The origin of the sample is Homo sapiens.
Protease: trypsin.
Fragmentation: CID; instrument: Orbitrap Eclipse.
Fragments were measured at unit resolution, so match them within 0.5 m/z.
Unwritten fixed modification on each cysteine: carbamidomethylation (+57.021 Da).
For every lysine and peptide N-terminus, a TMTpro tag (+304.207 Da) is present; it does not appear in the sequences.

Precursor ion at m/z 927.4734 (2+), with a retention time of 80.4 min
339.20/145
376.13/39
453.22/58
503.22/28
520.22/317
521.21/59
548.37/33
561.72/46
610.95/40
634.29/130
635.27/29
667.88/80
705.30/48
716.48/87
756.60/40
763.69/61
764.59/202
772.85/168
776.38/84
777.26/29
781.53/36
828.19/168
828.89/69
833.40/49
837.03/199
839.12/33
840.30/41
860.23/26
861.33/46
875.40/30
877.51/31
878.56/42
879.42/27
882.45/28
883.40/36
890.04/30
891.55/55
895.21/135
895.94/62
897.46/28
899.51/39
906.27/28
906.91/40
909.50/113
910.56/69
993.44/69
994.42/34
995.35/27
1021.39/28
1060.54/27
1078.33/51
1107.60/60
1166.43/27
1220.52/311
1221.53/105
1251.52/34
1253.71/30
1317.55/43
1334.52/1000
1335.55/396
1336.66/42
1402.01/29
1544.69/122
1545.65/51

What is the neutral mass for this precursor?
First m/z − 1.00728, then × 2: 1852.932 Da.

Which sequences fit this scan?
ALTDAGCNLNPLQY
Estimated confidence: 0.99
Other candidates: n/a

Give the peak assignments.
y4 (520.22) | y5 (634.29) | y7 (861.33) | y8 (1021.39) | b1 (376.13) | b4 (705.30) | b5 (776.38) | b6 (833.40) | b7 (993.44) | b8 (1107.60) | b9 (1220.52) | b10 (1334.52) | b12 (1544.69) | y4-NH3 (503.22) | b10-NH3 (1317.55) | y4 13C (521.21) | y5 13C (635.27) | b5 13C (777.26) | b7 13C (994.42) | b9 13C (1221.53) | b10 13C (1335.55) | b12 13C (1545.65)

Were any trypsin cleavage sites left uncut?
Zero missed sites.

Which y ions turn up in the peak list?
y4, y5, y7 and y8.